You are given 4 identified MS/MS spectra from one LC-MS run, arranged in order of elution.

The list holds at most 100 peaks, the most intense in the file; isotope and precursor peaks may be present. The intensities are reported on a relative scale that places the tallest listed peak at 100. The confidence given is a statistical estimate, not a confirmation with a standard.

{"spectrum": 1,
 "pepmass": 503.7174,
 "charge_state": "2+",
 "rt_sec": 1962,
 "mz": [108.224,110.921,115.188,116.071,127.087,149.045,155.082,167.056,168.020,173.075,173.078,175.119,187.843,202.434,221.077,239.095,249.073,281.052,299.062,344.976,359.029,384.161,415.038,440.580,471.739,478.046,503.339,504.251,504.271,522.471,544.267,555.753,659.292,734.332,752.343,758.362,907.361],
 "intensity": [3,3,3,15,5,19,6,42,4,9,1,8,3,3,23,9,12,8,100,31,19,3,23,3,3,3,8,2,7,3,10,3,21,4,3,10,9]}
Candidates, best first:
1. VC[+45.9877]VDTHMR (prob. 0.99)
Formula: C39H67N13O12S3 | Observed mass: 1005.420 Da
Annotation:
175.119,y_1
221.077,a_2
249.073,b_2
544.267,y_4
659.292,y_5
758.362,y_6
907.361,y_7

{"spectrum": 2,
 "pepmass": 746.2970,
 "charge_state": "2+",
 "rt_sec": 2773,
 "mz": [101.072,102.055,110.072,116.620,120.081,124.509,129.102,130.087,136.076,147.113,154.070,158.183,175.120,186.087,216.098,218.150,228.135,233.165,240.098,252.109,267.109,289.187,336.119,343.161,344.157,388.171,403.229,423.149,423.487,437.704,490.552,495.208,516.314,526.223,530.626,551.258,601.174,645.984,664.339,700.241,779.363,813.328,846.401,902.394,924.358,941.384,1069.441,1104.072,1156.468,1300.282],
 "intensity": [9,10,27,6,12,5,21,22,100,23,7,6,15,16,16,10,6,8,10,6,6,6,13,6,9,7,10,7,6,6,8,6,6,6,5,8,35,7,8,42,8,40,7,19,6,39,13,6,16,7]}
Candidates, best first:
1. DGYSQQIVC[+45.9877]QC[+45.9877]R (prob. 0.99)
Formula: C58H94N18O20S4 | Observed mass: 1490.579 Da
Annotation:
101.072,Q immonium
136.076,Y immonium
175.120,y_1
216.098,SQ internal
336.119,b_3
344.157,SQQ internal
423.149,b_4
601.174,y_4
700.241,y_5
813.328,y_6
924.358,y_7-NH3
941.384,y_7
1069.441,y_8
1156.468,y_9

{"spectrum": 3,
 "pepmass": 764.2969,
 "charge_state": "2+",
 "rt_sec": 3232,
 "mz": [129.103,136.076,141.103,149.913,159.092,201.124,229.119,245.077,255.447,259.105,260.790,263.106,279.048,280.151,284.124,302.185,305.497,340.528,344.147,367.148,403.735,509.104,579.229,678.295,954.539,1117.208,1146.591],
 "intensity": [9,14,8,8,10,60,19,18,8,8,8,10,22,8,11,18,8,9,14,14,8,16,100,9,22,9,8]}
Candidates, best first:
1. DIDEC[+45.9877]DIVPDAC[+45.9877]K (prob. 0.90)
Formula: C60H98N14O24S4 | Observed mass: 1526.579 Da
Annotation:
129.103,y_1-H2O
201.124,a_2
229.119,b_2
245.077,DE internal
279.048,EC[+45.9877] internal
284.124,PDA internal
344.147,b_3
367.148,y_3
509.104,DEC[+45.9877]D internal
579.229,y_5
678.295,y_6

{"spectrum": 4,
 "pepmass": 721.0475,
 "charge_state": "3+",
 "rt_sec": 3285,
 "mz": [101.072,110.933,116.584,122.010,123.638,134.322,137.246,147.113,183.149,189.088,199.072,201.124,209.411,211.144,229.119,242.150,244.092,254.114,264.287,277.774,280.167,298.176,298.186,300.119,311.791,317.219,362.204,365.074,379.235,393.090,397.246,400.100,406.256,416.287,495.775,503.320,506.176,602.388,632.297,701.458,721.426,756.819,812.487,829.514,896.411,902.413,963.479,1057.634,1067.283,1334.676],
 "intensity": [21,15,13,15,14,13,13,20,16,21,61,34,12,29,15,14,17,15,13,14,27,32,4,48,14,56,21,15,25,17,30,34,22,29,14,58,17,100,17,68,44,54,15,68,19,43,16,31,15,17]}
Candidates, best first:
1. DTTPLSVLC[+45.9877]GADIQVVSVGIK (prob. 0.90)
Formula: C93H161N23O31S2 | Observed mass: 2160.121 Da
Annotation:
101.072,Q immonium
147.113,y_1
183.149,PL-CO internal
189.088,a_2
199.072,b_2-H2O
201.124,LS internal
211.144,PL internal
229.119,DI internal
242.150,IQ internal
244.092,GAD internal
280.167,PLS-H2O internal
298.176,PLS internal
300.119,b_3-H2O
317.219,y_3
393.090,C[+45.9877]GAD internal
397.246,PLSV internal
406.256,y_8-H2O(2+)
416.287,y_4
503.320,y_5
602.388,y_6
701.458,y_7
812.487,y_8-NH3
829.514,y_8
1057.634,y_10
1334.676,y_13

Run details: The analysed material came from Mus musculus. Atlas of the normal mouse pancreas matrisome, built to inform a synthetic 3D matrix for pancreatic ductal adenocarcinoma organoids. Extracellular matrix proteins from normal pancreata of 10 C57BL/6 mice were profiled by label-free LC-MS/MS. Experimental condition: strain: C57BL/6; material: pancreas; health: normal; extract: extracellular matrix proteins. The protein sample was treated with trypsin for digestion. Source instrument: Q Exactive HF-X.